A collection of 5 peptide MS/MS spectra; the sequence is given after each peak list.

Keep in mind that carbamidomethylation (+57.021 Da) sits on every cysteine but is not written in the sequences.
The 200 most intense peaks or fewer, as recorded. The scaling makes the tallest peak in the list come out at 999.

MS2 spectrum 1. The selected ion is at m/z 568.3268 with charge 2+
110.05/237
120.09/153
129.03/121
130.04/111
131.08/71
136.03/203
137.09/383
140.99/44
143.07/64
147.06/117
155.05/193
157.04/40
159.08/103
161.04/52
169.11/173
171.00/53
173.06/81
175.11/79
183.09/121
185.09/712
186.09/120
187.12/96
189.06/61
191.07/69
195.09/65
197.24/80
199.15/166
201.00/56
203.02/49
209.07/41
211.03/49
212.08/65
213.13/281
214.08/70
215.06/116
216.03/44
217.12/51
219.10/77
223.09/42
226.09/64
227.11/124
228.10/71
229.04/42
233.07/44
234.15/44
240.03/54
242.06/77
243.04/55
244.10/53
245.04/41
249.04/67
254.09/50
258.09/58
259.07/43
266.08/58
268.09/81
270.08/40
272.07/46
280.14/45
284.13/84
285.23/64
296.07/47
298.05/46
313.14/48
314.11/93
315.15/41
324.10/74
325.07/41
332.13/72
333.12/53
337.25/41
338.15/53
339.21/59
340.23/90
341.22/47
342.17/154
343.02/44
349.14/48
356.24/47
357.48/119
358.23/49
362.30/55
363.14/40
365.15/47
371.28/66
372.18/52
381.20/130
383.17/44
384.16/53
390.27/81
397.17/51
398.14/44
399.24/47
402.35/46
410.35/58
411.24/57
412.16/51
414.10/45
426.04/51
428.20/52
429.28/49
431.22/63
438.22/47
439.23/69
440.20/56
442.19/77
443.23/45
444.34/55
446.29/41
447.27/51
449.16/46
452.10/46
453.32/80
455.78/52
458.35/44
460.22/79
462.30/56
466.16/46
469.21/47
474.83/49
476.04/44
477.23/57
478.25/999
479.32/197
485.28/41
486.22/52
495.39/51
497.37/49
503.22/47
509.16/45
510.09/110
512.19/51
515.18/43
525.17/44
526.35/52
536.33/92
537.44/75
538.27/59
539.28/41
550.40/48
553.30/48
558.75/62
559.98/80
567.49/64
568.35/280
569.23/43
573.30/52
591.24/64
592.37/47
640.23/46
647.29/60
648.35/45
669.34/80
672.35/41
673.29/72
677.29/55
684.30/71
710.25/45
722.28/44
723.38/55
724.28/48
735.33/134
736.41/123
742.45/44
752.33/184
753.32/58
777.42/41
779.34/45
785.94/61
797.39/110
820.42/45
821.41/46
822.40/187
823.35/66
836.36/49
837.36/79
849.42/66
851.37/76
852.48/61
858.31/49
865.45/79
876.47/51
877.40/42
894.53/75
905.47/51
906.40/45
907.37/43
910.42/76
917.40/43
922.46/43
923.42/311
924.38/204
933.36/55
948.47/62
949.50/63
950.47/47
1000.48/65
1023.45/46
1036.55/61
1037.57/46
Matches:
  VLTSGSLPPEK(+8.01) (99%)
Mods: a heavy SILAC label on K11; Order not fixed by the main ion series: G5-L7
Matched peaks:
y1-H2O 137.09
y1 155.05
a2 185.09
b2-H2O 195.09
b2 213.13
y2 284.13
b3 314.11
y3 381.20
b4-H2O 383.17
y4 478.25
y4+i 479.32
y7 735.33
y8 822.40
y8+i 823.35
y9-H2O 905.47
y9 923.42
y9+i 924.38
y10 1036.55
y10+i 1037.57

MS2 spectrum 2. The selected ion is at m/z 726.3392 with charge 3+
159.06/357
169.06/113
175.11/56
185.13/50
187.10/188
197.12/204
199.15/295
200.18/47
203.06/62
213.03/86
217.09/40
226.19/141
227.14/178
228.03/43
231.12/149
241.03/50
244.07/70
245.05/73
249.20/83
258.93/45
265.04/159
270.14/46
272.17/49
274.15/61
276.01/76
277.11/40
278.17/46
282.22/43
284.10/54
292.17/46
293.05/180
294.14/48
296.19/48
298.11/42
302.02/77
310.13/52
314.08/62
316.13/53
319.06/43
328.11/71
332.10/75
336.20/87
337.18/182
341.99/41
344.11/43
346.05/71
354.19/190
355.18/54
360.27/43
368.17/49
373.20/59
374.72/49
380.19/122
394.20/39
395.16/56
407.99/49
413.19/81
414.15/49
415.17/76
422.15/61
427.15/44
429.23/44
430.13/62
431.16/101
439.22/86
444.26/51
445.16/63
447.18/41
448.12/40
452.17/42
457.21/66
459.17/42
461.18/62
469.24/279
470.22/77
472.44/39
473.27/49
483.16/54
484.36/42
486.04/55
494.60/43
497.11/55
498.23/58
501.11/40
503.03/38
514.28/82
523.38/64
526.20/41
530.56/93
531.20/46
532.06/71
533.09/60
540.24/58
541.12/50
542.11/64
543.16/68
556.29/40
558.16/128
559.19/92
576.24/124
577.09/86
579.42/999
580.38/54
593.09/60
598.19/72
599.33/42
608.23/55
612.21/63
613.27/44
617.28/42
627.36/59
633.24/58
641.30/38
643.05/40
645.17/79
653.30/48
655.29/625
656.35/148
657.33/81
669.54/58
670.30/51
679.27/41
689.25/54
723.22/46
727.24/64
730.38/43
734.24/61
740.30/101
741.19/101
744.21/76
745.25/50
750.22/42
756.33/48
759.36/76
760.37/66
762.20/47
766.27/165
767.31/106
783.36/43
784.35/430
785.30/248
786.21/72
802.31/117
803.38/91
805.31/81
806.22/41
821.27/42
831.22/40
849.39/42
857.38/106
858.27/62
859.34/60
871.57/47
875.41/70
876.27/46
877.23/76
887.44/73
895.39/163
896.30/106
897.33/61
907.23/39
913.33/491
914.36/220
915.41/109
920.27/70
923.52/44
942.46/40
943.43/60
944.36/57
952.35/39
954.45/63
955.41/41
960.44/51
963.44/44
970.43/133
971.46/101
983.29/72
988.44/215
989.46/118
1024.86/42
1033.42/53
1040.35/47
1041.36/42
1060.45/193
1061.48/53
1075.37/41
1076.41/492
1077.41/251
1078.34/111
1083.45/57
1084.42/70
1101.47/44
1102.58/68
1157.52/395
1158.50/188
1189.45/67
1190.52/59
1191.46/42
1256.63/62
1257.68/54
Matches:
  LLTETEDWLYEEGEDQAK(+8.01) (99%)
Mods: a heavy SILAC label on K18; Order not fixed by the main ion series: T3-T5, E6-D7, G13-E14, A17-K18
Matched peaks:
imm(W) 159.06
a2 199.15
y2 226.19
b2 227.14
y3-H2O 336.20
y3-NH3 337.18
y3 354.19
y3+i 355.18
b4-H2O 439.22
y4 469.24
y4+i 470.22
b5 558.16
y6 655.29
y6+i 656.35
y7-H2O 766.27
y7 784.35
y7+i 785.30
b7 802.31
y8-H2O 895.39
y8 913.33
y8+i 914.36
b8-H2O 970.43
b8-H2O+i 971.46
b8 988.44
b8+i 989.46
y9 1076.41
y9+i 1077.41
b9 1101.47

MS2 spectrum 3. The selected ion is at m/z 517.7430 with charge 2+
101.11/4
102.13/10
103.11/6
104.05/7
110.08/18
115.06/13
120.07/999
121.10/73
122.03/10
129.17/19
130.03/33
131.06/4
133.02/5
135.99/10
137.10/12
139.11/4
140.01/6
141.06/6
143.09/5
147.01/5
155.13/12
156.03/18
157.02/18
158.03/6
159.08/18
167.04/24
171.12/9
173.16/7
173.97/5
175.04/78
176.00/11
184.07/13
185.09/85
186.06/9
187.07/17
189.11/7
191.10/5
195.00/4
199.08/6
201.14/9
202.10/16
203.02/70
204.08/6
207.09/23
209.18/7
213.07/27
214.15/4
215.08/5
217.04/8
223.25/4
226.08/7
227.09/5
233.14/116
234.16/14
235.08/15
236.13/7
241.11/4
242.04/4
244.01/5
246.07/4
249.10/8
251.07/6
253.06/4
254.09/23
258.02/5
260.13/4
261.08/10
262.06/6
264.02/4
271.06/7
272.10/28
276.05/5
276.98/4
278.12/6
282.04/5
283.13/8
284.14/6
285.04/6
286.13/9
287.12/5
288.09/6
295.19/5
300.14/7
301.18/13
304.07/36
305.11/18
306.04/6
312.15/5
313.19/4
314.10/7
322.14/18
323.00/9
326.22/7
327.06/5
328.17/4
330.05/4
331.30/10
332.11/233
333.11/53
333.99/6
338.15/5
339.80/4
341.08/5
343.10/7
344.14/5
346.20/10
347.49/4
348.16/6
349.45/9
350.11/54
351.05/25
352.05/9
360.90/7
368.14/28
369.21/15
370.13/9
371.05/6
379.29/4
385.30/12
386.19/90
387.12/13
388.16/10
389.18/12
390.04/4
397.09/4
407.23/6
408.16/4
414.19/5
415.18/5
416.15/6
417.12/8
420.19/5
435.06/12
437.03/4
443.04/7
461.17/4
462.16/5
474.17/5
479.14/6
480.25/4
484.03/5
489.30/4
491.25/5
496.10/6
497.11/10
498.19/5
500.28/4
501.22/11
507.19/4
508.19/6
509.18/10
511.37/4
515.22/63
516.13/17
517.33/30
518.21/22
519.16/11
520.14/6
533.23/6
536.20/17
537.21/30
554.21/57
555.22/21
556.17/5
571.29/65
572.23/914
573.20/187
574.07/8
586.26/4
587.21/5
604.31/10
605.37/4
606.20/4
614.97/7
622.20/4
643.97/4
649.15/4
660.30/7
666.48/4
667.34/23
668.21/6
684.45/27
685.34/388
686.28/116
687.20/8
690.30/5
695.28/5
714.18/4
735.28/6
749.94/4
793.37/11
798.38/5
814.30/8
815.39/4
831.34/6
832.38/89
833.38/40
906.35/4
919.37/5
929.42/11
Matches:
  DSFIGENSR(+10.01) (99%)
Mods: a heavy SILAC label on R9; Order not fixed by the main ion series: D1-S2
Matched peaks:
imm(F) 120.07
y1-H2O 167.04
a2 175.04
y1 185.09
b2 203.02
y2-H2O 254.09
y2 272.10
b3-H2O 332.11
b3 350.11
y3-H2O 368.14
y3 386.19
y3+i 387.12
y4 515.22
y4+i 516.13
y5-H2O 554.21
y5 572.23
y5+i 573.20
y6-H2O 667.34
y6-H2O+i 668.21
y6 685.34
y6+i 686.28
y7 832.38

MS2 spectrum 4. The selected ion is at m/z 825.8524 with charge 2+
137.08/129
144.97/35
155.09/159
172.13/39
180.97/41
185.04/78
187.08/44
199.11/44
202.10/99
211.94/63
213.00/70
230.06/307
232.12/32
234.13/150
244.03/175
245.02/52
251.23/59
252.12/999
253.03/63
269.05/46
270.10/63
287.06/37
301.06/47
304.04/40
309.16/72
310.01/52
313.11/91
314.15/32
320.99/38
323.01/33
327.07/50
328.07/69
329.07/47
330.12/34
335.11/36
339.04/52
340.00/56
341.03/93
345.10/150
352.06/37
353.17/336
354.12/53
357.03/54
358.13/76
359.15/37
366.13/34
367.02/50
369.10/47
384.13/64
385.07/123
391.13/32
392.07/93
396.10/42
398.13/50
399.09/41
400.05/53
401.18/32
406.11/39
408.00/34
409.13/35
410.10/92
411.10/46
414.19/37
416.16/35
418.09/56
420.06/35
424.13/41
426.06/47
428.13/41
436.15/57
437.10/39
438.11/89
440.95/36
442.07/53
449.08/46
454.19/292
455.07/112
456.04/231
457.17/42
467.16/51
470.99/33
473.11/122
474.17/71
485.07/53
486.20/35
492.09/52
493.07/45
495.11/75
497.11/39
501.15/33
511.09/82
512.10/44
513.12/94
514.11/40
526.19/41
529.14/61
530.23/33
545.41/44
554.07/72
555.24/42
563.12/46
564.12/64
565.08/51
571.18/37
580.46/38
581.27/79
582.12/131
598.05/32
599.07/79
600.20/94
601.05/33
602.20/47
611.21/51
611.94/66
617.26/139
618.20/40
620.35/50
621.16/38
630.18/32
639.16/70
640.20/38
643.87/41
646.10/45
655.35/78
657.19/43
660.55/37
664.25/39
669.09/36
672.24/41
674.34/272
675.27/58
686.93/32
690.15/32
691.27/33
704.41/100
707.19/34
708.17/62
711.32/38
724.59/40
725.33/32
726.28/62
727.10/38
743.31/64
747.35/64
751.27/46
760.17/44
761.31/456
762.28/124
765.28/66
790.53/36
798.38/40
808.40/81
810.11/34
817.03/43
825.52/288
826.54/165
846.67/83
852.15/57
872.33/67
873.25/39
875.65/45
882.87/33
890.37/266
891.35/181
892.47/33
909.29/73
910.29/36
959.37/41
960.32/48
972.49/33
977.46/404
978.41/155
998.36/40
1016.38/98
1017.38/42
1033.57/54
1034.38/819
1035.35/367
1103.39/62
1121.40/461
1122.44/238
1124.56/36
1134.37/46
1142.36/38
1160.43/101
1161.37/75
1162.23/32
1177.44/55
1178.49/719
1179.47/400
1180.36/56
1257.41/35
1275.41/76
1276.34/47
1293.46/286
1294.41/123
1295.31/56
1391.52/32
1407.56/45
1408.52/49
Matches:
  GADNDGSGSESGYTTPK(+8.01) (99%)
Mods: a heavy SILAC label on K17; Order not fixed by the main ion series: G1-D3, G12-Y13
Matched peaks:
y1-H2O 137.08
y1 155.09
y2-H2O 234.13
b3 244.03
y2 252.12
b4-NH3 341.03
y3 353.17
y3+i 354.12
b4 358.13
y4 454.19
b5-NH3 456.04
b5-NH3+i 457.17
b5 473.11
b6-NH3 513.12
b6-NH3+i 514.11
b7-NH3 or y5-NH3 600.20
y5 or b7 617.26
y6 674.34
y6+i 675.27
y14^2 704.41
y7 761.31
y7+i 762.28
y8 890.37
y8+i 891.35
y9 977.46
y9+i 978.41
y10-H2O or b12-H2O 1016.38
y10 1034.38
y10+i 1035.35
y11 1121.40
y11+i 1122.44
y12-H2O 1160.43
y12 1178.49
y12+i 1179.47
y13 1293.46
y13+i 1294.41
y14 1407.56
y14+i 1408.52

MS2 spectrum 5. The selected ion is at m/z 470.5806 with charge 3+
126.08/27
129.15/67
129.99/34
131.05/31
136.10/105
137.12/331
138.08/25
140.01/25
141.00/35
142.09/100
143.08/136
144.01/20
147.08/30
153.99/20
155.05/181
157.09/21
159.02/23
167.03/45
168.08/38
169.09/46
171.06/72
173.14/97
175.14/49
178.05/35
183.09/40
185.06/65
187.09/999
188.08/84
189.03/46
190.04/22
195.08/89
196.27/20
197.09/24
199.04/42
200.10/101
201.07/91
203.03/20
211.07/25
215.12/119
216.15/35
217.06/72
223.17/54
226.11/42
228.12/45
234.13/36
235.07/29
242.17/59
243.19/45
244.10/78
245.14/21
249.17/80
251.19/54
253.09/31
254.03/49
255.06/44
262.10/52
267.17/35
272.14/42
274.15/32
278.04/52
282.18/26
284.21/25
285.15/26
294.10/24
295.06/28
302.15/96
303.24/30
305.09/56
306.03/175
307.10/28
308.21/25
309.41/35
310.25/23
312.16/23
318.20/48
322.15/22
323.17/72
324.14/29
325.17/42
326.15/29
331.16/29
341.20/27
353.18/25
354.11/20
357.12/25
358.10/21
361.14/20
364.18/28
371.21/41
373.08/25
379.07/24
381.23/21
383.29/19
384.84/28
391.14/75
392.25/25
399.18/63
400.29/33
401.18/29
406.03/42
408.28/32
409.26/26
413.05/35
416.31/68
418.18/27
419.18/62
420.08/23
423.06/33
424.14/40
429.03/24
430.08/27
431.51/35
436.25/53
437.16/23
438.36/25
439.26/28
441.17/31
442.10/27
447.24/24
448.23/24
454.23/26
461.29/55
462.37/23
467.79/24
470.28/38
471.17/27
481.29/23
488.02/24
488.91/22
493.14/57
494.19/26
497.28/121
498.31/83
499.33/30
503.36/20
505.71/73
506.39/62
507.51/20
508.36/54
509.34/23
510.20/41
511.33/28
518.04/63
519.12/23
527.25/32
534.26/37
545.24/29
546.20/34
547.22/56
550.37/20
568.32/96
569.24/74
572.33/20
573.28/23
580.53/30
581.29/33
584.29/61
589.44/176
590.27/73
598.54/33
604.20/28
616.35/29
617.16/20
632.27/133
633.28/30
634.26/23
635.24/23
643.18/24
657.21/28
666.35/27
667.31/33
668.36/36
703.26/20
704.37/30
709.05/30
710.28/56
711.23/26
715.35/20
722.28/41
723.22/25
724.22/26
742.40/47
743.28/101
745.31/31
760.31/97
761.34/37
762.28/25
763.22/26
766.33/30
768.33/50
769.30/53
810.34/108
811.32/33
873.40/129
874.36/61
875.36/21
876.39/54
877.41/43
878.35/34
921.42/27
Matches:
  TIQGHLQSENFK(+8.01) (99%)
Mods: a heavy SILAC label on K12; Order not fixed by the main ion series: T1-I2, Q3-H5, E9-N10
Matched peaks:
y1-H2O 137.12
y1 155.05
a2 187.09
b2 215.12
y2 302.15
y4 545.24
y10-H2O^2 589.44
y5 632.27
y5+i 633.28
y6-NH3 743.28
y6 760.31
y6+i 761.34
y7 873.40
y7+i 874.36

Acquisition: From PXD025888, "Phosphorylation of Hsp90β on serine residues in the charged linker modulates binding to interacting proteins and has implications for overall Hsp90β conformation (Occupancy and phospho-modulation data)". The biological material was derived from Homo sapiens. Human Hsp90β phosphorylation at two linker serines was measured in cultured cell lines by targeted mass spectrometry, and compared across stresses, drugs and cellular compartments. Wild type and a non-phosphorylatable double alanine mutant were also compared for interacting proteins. Mass spectrometer: Orbitrap Fusion. Fragment masses are of low resolution, good to about 0.5 m/z.